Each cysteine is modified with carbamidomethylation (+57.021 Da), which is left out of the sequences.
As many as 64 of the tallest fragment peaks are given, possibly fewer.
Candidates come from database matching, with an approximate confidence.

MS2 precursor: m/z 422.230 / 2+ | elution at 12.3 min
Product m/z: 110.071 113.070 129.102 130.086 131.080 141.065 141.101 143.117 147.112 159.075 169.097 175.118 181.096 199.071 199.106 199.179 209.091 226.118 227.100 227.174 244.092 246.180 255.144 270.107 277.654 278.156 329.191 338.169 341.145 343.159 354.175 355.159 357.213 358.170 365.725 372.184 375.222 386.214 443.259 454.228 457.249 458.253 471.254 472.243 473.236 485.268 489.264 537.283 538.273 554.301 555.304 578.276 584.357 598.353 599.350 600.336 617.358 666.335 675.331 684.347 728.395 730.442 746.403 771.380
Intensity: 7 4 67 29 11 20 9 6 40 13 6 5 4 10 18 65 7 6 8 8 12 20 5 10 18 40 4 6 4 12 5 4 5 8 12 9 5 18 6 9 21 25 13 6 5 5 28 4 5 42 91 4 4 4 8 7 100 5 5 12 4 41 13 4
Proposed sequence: PETQQIK (85%)
PTMs: none | Formula: C36H62N10O13 | Bonds covered: 3 of 6 | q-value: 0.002 | Termini: one end was not made by the enzyme
Fragment matches: 147.112 (y1+), 617.358 (y5+), 746.403 (y6+), 227.100 (b2+), 129.102 (y1-H2O+), 130.086 (y1-NH3+), 599.350 (y5-H2O+), 600.336 (y5-NH3+), 728.395 (y6-H2O+), 209.091 (b2-H2O+), 199.106 (a2+), 358.170 (internal TQQ), 471.254 (internal TQQI)

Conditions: Proteins were cut into peptides with trypsin. The mass spectrometer used was Orbitrap Exploris 480, with HCD as the fragmentation method.